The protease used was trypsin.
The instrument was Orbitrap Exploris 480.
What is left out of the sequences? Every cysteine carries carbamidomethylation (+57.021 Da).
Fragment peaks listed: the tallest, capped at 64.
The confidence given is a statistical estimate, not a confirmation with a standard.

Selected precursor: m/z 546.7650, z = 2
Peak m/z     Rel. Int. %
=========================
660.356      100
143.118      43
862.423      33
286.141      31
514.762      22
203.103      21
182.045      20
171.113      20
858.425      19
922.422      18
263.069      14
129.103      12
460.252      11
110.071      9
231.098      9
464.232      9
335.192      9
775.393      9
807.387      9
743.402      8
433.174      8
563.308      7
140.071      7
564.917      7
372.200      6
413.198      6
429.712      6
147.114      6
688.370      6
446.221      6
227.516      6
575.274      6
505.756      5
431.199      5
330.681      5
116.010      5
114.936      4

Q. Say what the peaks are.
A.
| m/z | ion |
|---|---|
| 129.10 | y1-H2O |
| 143.12 | a2 |
| 147.11 | y1 |
| 171.11 | b2 |
| 263.07 | int(DM(ox)) |
| 286.14 | b3 |
| 330.68 | y6^2 |
| 335.19 | y3 |
| 433.17 | b4 |
| 446.22 | y4-H2O |
| 464.23 | y4 |
| 514.76 | p-CH4SO^2 |
| 563.31 | y5 |
| 660.36 | y6 |
| 807.39 | y7 |
| 858.43 | y8-CH4SO |
| 922.42 | y8 |

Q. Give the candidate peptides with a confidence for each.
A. GLDM(ox)PVQ(deam)STK
Chance of being right: 99%

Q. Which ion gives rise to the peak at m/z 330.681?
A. The signal at m/z 330.681 is annotated y6^2: the last 6 residues (PVQSTK), charge 2+.

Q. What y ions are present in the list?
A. y1, y3, y4, y5, y6, y7 and y8.

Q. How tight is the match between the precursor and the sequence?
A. Against the calculated m/z of 546.7657, the error is -1.3 ppm.

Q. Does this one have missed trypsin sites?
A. None present.